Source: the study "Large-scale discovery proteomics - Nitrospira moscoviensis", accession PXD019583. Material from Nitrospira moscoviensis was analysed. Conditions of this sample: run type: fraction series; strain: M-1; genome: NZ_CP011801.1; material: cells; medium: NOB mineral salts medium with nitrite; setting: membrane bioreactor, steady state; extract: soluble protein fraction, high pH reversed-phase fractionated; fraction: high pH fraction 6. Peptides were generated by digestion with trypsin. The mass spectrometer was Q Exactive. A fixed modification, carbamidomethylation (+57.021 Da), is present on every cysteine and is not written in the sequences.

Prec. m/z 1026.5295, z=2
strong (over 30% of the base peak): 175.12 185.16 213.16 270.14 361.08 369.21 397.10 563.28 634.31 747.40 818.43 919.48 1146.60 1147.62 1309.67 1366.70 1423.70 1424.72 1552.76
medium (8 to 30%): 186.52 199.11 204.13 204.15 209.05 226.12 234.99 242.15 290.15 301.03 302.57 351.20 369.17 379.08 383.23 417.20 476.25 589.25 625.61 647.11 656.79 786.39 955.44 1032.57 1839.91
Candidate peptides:
1) LVSSLEGGYNLTALASSVDR [almost certain]
Calculated mass: 2051.0535 Da
Mass error: -4.4 ppm
Share of listed intensity explained: 62%
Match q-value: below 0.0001
Protein match: Histone deacetylase domain-containing protein (NITMOv2_3599, A0A0K2GGC5)
Location: 287-306
Species: Nitrospira moscoviensis
Neutral mass: 2051.044 Da
Fragment matches: 175.12 -> y1 +R; 290.15 -> y2 +D; 476.25 -> y4 +SV; 563.28 -> y5 +S; 634.31 -> y6 +A; 747.40 -> y7 +L; 818.43 -> y8 +A; 919.48 -> y9 +T; 1032.57 -> y10 +L; 1146.60 -> y11 +N; 1309.67 -> y12 +Y; 1366.70 -> y13 +G; 1423.70 -> y14 +G; 1552.76 -> y15 +E; 1839.91 -> y18 +SSL; 213.16 -> b2 +LV; 369.21 -> b4-H2O; 185.16 -> a2; 417.20 -> int(SSLE)